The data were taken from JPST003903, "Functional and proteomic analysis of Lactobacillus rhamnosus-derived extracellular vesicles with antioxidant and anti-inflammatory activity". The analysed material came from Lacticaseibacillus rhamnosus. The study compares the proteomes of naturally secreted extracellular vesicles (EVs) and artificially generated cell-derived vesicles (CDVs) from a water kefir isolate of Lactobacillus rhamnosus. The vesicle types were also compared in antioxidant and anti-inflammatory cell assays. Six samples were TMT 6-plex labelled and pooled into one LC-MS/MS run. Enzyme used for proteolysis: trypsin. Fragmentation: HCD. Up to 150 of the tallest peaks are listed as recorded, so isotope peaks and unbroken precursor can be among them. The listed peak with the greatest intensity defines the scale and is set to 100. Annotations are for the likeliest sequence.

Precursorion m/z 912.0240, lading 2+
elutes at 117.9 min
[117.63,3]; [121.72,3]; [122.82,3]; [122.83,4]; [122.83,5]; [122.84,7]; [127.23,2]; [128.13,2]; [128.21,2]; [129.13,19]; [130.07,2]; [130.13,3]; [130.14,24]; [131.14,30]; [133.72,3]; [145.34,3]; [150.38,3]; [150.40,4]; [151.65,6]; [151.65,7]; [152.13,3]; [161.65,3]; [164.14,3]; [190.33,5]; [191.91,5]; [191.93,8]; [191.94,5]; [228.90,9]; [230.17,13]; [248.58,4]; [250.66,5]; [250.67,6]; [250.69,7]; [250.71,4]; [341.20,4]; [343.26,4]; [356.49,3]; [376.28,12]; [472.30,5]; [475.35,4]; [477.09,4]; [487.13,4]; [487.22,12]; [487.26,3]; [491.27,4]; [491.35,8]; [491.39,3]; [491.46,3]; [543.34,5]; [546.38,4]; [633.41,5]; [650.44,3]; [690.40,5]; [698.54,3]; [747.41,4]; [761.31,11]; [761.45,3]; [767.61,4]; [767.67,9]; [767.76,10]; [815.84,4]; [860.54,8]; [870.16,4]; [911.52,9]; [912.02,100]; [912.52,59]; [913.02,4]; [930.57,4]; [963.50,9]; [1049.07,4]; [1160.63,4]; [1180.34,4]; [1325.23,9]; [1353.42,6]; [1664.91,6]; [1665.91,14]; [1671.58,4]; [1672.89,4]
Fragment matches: y_1 +K[TMT6plex] at 376.28, y_2 +V at 475.35, y_3 +A at 546.38, y_4 +S at 633.41, y_7 +GAV at 860.54, b_1 +[TMT6plex]-I at 343.26, b_2 +E at 472.30, b_3 +A at 543.34, b_4 +F at 690.40, b_7 +TGD at 963.50, prec^2+ at 912.02, whole tag at 230.17, tag reporter at 128.13, tag reporter at 129.13, tag reporter at 130.13, tag reporter at 130.14, tag reporter at 131.14, prec^2+ 13C at 912.52, prec^2+ 13C2 at 913.02
Sequence: [TMT6plex]-IEAFTGDGAVSAVK[TMT6plex], probability 0.99
Modifications: a TMT 6/10/11-plex tag on the N-terminus and a TMT 6/10/11-plex tag on K14
Calculated monoisotopic mass: 1822.0242 Da
Intensity explained: 52%
Observed mass: 1822.033 Da
Order not fixed by the main ion series: T5-D7, G8-V10